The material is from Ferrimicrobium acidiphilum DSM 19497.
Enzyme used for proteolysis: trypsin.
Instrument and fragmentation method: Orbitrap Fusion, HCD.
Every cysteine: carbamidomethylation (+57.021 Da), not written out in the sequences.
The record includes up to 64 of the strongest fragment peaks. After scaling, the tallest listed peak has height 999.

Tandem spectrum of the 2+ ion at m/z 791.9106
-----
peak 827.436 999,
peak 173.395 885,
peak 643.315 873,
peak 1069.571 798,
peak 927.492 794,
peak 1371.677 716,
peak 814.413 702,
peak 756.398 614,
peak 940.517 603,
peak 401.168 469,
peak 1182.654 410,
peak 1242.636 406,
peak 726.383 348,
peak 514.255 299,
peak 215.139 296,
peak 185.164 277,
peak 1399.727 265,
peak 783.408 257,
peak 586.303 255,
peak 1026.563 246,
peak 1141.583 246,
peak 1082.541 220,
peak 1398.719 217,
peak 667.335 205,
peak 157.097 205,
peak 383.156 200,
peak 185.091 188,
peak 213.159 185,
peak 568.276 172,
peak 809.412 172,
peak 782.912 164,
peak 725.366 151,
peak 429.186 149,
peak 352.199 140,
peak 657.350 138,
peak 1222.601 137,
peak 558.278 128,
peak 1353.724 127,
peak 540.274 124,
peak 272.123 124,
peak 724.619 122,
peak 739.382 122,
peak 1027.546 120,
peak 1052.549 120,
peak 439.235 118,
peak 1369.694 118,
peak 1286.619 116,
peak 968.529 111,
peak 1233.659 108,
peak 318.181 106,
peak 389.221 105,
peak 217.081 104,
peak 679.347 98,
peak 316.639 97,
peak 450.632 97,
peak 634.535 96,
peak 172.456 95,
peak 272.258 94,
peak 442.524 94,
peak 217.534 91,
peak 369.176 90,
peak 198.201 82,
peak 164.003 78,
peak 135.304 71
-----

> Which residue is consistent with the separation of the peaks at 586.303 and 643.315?
A residue mass of 57.021, that of glycine (G), matches the observed gap of 57.012.

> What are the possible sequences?
* SPSEIELALGFSHPV | 99%

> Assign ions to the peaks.
mz,ion
157.097,a(2)
185.091,b(2)
215.139,y(2)
217.081,internal-SE
272.123,b(3)
318.181,internal-LGF
352.199,y(3)
383.156,b(4)-H2O
389.221,internal-ALGF
401.168,b(4)
429.186,internal-GFSH
439.235,y(4)
514.255,b(5)
586.303,y(5)
643.315,y(6)
739.382,y(14)-H2O(2+)
756.398,y(7)
782.912,p-H2O(2+)
783.408,p-NH3(2+)
809.412,b(8)-H2O
827.436,y(8)
940.517,y(9)
1069.571,y(10)
1182.654,y(11)
1398.719,y(13)
1399.727,y(13) iso1

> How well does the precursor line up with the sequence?
A theoretical m/z of 791.9092 puts the error at +1.8 ppm.

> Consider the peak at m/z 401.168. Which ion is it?
The ion observed at m/z 401.168 is b(4). It represents the first 4 residues (SPSE), charge 1+.

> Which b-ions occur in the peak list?
b2, b3, b4 and b5.